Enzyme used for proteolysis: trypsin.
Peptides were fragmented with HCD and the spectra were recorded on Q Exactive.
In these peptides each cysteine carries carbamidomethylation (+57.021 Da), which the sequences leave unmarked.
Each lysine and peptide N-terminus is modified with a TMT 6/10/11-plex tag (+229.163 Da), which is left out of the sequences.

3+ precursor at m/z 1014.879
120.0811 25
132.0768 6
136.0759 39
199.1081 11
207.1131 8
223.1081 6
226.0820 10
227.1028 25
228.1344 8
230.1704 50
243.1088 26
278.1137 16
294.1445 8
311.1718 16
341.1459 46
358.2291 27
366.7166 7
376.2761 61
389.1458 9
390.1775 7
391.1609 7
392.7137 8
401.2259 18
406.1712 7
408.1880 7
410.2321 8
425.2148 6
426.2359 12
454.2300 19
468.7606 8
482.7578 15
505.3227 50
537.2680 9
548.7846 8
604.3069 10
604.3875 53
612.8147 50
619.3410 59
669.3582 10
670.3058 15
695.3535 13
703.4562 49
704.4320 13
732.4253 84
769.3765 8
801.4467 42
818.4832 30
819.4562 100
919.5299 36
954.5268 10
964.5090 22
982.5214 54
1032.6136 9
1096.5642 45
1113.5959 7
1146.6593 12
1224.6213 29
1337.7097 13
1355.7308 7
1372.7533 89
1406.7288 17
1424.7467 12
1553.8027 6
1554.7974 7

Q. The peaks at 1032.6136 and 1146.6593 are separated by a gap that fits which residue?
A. Observed difference: 114.0457. Matching residue: asparagine (N). Residue mass: 114.0429.

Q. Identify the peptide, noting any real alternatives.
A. QFNLSYNQLSFVPENLTDVVEK (confidence 99%)

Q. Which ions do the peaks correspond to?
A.
y1	376.2761
y2	505.3227
y3	604.3875
y4	703.4562
y5	818.4832
y6	919.5299
y7	1032.6136
y8	1146.6593
y10	1372.7533
b1	358.2291
b3	619.3410
b4	732.4253
b5	819.4562
b6	982.5214
b7	1096.5642
b8	1224.6213
b9	1337.7097
b10	1424.7467
y10-NH3	1355.7308
b5-H2O	801.4467
b6-H2O	964.5090
b10-H2O	1406.7288
b11-H2O	1553.8027
a4	704.4320
a6	954.5268
PE-CO internal	199.1081
PE internal	227.1028
NL internal	228.1344
NQ internal	243.1088
YN internal	278.1137
PEN internal	341.1459
YNQ internal	406.1712
PENL internal	454.2300
PENLTD internal	670.3058
imm. F	120.0811
imm. Y	136.0759
whole tag	230.1704
b11-H2O isotope	1554.7974

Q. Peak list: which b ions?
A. b1, b3, b4, b5, b6, b7, b8, b9 and b10.

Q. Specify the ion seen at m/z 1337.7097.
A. m/z 1337.7097 is b9: the first 9 residues (QFNLSYNQL), charge 1+.

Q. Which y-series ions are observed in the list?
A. y1, y2, y3, y4, y5, y6, y7, y8 and y10.

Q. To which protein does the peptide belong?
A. Leucine-rich repeat serine/threonine-protein kinase 2 (LRRK2, Q5S007), residues 1087 to 1108.